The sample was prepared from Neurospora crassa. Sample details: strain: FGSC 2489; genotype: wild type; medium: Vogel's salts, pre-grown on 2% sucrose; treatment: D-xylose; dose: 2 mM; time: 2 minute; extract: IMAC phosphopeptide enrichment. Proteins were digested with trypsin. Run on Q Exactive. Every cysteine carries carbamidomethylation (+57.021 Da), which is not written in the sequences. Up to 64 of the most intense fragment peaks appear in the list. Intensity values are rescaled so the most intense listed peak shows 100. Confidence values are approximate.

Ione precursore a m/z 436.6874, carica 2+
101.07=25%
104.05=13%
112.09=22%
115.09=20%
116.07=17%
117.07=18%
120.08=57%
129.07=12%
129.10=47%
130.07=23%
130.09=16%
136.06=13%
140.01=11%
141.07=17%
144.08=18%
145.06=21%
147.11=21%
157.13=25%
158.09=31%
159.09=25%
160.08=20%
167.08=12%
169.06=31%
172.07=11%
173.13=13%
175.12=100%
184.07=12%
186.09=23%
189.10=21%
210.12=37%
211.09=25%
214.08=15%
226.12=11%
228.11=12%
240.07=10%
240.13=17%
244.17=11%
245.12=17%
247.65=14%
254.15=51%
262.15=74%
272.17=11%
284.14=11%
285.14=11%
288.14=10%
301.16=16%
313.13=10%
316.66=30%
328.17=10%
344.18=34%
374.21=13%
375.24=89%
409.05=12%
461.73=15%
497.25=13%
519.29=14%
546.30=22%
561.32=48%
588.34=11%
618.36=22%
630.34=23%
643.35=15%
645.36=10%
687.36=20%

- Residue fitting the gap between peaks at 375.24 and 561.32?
  The two peaks differ by 186.08; this matches tryptophan (W), residue mass 186.08.

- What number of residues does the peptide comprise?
  It contains 7 residues.

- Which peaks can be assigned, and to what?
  [(175.12, "y1 +R"), (262.15, "y2 +S"), (375.24, "y3 +L"), (561.32, "y4 +W"), (145.06, "b2 +SG"), (158.09, "y1-NH3"), (245.12, "y2-NH3"), (630.34, "y5-H3PO4"), (687.36, "y6-H3PO4"), (344.18, "y6-H3PO4++"), (214.08, "b3-H3PO4"), (117.07, "a2"), (112.09, "Imm-R-NH3"), (159.09, "Imm-W")]

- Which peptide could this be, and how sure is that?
  SGS(+79.97)WLSR (prob. 0.99)

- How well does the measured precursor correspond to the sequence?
  Error +1.5 ppm vs. calculated m/z 436.6867.